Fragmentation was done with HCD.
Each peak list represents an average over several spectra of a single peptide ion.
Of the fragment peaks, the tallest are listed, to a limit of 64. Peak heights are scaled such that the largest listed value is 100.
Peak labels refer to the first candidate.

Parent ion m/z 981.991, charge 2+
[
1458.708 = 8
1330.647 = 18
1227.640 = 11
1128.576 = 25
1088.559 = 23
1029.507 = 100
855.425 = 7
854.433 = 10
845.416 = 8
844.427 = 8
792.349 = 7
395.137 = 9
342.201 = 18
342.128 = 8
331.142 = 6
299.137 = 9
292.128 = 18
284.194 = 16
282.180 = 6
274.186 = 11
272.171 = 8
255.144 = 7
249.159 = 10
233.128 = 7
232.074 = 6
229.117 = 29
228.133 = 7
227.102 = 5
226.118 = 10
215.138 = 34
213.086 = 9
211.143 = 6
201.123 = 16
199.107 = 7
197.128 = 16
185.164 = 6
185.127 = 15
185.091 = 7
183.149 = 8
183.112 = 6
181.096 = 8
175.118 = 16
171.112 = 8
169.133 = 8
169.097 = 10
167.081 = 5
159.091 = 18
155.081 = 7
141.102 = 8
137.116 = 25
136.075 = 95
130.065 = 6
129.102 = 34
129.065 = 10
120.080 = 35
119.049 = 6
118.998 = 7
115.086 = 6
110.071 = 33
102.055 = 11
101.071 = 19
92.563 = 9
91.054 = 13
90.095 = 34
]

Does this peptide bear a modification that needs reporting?
None.

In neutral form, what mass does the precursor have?
The expression (m/z − 1.00728) × 2 evaluates to 1961.967 Da.

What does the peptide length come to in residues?
17 residues in total.

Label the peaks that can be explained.
175.118 (y1 +R), 272.171 (y2 +P), 1029.507 (y9), 1128.576 (y10 +V), 1227.640 (y11 +V), 1330.647 (y12 +C), 1458.708 (y13 +Q), 229.117 (b2 +ID), 342.201 (b3 +L), 255.144 (y2-17), 201.123 (a2), 331.142 (internal QCV), 395.137 (internal YQC), 101.071 (Q immonium), 136.075 (Y immonium), 159.091 (W immonium)

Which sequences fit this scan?
IDLYQCVVPTTWNASPR
Confidence in the match: 99%
Other contenders: none

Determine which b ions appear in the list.
b2 and b3.

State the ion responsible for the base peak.
Peak m/z 1029.507 -> y9: the last 9 residues (PTTWNASPR), charge 1+.